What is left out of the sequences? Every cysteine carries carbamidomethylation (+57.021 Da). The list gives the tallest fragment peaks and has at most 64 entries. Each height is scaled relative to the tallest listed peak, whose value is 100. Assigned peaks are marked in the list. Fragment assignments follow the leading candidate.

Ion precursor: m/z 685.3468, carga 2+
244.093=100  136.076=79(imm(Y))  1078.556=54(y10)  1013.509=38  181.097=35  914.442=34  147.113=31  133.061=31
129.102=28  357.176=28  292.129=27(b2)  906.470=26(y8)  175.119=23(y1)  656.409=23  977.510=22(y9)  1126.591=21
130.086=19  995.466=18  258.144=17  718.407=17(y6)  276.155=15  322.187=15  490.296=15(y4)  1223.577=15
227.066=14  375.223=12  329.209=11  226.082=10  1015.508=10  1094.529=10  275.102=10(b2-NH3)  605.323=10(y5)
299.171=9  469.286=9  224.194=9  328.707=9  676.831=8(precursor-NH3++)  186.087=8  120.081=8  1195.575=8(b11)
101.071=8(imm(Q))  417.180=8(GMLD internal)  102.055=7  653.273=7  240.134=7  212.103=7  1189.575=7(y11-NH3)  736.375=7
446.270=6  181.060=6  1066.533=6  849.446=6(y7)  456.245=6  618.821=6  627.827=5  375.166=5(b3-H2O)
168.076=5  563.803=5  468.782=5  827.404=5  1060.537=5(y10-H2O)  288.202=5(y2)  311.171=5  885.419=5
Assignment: YQTAGMLDTTLR - 90%
PTMs: none; Theoretical neutral mass: 1368.6708 Da; Share of listed intensity explained: 33%; Backbone bonds with an ion: 9 of 11; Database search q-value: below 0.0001; Measured neutral mass: 1368.679 Da

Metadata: Percoll-gradient chloroplasts from rosette leaves; lysis with PreOmics iST buffer, S-trap trypsin digestion; nanoLC (EASY-nLC 1200, Aurora 25 cm C18, 160 min gradient) on Q Exactive HF, positive ESI, data-dependent top-12 MS/MS; label-free quantification. Protein digestion was performed with trypsin. Instrument: Q Exactive HF (fragmentation by HCD).